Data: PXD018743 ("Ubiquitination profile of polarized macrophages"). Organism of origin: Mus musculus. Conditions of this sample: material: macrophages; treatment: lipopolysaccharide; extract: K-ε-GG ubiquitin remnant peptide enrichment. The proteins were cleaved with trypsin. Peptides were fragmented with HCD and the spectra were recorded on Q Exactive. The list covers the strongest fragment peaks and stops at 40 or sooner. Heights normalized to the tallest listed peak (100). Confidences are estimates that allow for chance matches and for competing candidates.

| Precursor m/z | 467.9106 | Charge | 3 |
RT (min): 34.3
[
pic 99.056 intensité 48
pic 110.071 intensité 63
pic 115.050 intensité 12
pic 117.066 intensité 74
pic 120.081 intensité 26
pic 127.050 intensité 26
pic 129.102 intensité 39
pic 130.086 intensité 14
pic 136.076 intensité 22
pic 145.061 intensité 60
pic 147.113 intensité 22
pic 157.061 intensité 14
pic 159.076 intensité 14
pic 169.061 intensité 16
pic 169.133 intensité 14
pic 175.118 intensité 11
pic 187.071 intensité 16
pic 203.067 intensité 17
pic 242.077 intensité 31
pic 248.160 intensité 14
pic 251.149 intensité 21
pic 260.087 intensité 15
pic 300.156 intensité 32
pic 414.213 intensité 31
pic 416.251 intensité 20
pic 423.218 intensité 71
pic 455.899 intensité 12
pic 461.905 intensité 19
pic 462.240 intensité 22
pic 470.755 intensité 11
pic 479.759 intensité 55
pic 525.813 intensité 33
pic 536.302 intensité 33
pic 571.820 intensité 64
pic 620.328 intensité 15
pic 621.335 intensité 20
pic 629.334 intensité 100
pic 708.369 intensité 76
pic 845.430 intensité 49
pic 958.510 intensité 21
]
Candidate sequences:
  GSDALLHSMK(gg)TK - confident, 99%
Precursor mass error: +1.3 ppm
Share of listed intensity explained: 82%
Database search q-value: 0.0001
Protein: DENN domain-containing protein 1C (Dennd1c, Q8CFK6)
Protein positions: 433-444
Protein's organism: Mus musculus
Observed mass: 1400.710 Da
Order taken from the database: G1-S2, M9-K10
Fragment assignments: y1+ +K (147.113), y2+ +T (248.160), y4+ +MK(gg) (621.335), y5+ +S (708.369), y6+ +H (845.430), y6++ (423.218), y7+ +L (958.510), y7++ (479.759), y8++ +L (536.302), y9++ +A (571.820), y10++ +D (629.334), b2+ +GS (145.061), b3+ +D (260.087), y1-H2O+ (129.102), y1-NH3+ (130.086), y6-H2O++ (414.213), y7-H2O++ (470.755), y10-H2O++ (620.328), b2-H2O+ (127.050), b3-H2O+ (242.077), a2+ (117.066), prec-H2O+++ (461.905), internal-DA-CO (159.076), internal-DA (187.071), internal-SD (203.067), internal-LH (251.149), internal-DAL (300.156), immonium H (110.071), prec-H2O+++ iso1 (462.240)